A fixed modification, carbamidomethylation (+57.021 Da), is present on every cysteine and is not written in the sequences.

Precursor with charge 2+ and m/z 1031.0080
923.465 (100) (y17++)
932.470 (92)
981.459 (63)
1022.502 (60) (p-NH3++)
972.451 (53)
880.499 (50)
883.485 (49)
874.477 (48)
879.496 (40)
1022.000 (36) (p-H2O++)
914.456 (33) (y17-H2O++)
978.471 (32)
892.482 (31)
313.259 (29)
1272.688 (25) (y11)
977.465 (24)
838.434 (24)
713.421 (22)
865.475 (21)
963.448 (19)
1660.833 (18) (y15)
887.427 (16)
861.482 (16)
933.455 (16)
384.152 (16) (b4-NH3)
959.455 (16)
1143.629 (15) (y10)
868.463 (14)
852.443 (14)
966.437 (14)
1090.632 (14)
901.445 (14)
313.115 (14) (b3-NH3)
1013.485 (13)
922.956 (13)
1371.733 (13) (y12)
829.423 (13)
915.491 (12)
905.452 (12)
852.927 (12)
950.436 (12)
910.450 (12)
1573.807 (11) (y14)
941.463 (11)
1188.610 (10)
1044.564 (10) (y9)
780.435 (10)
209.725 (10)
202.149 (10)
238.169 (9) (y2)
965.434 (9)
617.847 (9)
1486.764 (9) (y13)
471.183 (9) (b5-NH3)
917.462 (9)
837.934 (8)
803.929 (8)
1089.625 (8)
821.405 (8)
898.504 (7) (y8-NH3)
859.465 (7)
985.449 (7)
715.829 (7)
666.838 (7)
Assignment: QSNASSDVEVEEK[Label:2H(4)]ETSVSK[Label:2H(4)] [confident]
Mods: a SILAC label on K13 and a SILAC label on K19
Elemental formula: C82H129[2H]8N23O38
Calculated mass: 2059.9997 Da
Backbone bonds with an ion: 9 of 18
Protein: PC4 and SFRS1-interacting protein (PSIP1, O75475)
Protein positions: 101-119
Protein's organism: Homo sapiens
Order not fixed by the main ion series: Q1-S2, N3-A4, E11-V17, S18-K19

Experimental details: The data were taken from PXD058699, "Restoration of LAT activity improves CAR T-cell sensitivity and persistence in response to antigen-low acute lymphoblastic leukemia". Sample: Homo sapiens. Experimental condition: strain: Jurkat (CD22BBz CAR clone) co-incubated with NALM6; material: cells; time: 15 min co-incubation; extract: phosphopeptides (TiO2 and Fe-NTA enrichment); fraction: high pH fraction 5. The proteins had been digested by trypsin. The instrument in this experiment was Q Exactive HF-X; ions were fragmented by HCD.